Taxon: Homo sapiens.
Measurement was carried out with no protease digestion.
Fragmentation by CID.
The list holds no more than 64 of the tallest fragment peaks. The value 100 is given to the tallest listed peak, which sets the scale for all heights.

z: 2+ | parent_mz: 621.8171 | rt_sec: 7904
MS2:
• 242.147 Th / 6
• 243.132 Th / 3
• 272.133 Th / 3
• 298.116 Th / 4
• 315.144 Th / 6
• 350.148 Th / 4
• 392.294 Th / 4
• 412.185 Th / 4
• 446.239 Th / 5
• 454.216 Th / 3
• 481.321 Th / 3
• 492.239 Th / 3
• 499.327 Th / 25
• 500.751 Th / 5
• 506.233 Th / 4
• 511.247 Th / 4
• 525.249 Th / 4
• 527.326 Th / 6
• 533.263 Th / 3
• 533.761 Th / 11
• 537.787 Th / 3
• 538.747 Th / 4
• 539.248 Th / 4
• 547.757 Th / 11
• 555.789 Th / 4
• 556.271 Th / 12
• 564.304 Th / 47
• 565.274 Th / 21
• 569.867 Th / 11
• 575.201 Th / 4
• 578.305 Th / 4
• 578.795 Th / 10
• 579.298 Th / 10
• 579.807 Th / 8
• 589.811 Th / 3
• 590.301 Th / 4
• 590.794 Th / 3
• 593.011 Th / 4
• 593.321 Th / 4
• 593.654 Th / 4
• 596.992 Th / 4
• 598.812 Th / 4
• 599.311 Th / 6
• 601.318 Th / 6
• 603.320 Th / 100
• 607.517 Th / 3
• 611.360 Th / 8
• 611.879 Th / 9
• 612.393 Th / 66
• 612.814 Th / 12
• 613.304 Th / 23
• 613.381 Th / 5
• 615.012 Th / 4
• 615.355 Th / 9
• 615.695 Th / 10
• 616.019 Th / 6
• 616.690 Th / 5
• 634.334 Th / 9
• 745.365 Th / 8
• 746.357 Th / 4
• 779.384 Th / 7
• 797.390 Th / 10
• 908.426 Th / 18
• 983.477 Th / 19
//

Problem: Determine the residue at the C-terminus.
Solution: Leucine or isoleucine [L/I].

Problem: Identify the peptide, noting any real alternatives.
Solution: DRFSKYWQL - confident, 99%

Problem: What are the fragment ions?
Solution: y3 = 446.239 | y8 2+ = 564.304 | b2 = 272.133 | b4 = 506.233 | b5 = 634.334 | b6 = 797.390 | b7 = 983.477 | b7 2+ = 492.239 | b8 2+ = 556.271 | y2-H2O = 242.147 | y2-NH3 = 243.132 | y8-NH3 2+ = 555.789 | b6-H2O = 779.384 | b8-NH3 2+ = 547.757 | prec-H2O 2+ = 612.814 | prec-NH3 2+ = 613.304 | internal SKYW = 565.274

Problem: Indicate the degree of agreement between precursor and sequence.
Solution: By calculation the m/z is 621.8169, which means an error of +0.3 ppm.

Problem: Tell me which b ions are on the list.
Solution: b2, b4, b5, b6, b7 and b8.